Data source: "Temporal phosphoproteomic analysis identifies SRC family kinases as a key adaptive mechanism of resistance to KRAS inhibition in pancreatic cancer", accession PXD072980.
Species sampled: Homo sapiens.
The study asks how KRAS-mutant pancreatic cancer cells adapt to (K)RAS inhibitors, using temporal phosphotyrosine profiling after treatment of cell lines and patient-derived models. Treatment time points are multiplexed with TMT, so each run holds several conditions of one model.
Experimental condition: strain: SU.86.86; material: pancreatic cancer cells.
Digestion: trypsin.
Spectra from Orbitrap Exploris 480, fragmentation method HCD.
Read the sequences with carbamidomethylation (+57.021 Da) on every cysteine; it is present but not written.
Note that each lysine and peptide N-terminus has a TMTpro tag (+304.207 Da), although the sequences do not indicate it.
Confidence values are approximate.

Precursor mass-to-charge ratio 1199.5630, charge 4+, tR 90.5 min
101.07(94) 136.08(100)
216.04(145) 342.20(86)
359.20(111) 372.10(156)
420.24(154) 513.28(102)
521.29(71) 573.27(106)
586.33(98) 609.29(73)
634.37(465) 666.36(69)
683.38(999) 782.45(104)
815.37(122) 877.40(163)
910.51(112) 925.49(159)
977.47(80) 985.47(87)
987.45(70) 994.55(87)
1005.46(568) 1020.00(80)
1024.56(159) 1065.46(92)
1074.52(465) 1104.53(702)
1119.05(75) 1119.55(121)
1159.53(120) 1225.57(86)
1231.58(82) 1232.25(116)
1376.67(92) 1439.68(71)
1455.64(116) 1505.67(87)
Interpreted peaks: {"y5": 586.33, "y6 +P": 683.38, "y6^2": 342.20, "y7 +V": 782.45, "y8 +Q": 910.51, "y18^2": 1020.00, "y20^2 +PT": 1119.05, "b1 +D": 420.24, "b2 +T": 521.29, "b3 +I": 634.37, "b4 +Y(ph)": 877.40, "b5 +Q": 1005.46, "b6 +V": 1104.53, "y6-NH3": 666.36, "b5-H2O": 987.45, "a5": 977.47, "Y(ph)Q internal": 372.10, "immonium Q": 101.07, "immonium Y": 136.08, "immonium Y(ph)": 216.04, "y20^2 iso1": 1119.55}
Proposed peptide: DTIY(ph)QVPPSY(ph)QNQGIYQVPTGHGTQEQEVYQVPPSVQR, probability 40% or DTIY(ph)QVPPSYQNQGIY(ph)QVPTGHGTQEQEVYQVPPSVQR, probability 40%
These differ only in where the modification sits.
Protein's organism: Homo sapiens
Neutral mass: 4794.223 Da